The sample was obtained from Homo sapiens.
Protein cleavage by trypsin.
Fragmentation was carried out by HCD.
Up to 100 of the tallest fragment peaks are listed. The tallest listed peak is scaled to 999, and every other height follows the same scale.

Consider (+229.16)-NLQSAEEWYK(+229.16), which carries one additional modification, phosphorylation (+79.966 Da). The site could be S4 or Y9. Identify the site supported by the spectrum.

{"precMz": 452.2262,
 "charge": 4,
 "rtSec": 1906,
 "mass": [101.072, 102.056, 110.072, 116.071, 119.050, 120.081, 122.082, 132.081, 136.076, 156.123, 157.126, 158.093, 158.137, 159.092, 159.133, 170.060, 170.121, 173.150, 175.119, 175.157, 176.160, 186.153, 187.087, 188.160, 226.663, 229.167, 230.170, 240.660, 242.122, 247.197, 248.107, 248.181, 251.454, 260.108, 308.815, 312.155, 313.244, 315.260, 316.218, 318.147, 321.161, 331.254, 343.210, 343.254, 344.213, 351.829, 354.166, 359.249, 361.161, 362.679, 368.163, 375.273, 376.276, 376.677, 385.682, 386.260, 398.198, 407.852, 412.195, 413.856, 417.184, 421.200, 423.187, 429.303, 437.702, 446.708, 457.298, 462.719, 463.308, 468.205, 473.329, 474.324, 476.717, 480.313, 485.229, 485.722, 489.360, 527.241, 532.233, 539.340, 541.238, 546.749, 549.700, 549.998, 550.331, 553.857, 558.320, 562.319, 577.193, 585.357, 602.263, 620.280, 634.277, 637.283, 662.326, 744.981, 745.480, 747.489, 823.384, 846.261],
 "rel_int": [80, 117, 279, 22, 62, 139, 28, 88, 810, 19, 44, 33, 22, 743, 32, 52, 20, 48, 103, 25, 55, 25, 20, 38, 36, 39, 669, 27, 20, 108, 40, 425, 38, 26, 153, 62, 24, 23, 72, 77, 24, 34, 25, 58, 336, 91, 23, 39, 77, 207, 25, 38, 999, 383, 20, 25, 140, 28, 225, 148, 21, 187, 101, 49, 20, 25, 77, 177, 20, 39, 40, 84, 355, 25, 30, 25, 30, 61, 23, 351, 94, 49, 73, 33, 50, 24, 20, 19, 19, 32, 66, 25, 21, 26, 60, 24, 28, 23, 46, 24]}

Supporting ion data: y2 at 539.340 and b5 at 823.384. Fit: S4, not Y9. It is on S4, making the peptide (+229.16)-NLQS(+79.97)AEEWYK(+229.16).

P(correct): 98%
Annotated peaks: 101.072: immonium Q, 102.056: immonium E, 136.076: immonium Y, 159.092: immonium W, 230.170: whole tag, 316.218: a1, 344.213: b1, 359.249: y1-17, 376.276: y1, 429.303: a2, 457.298: b2, 539.340: y2, 585.357: b3, 602.263: y7-18^2, 823.384: b5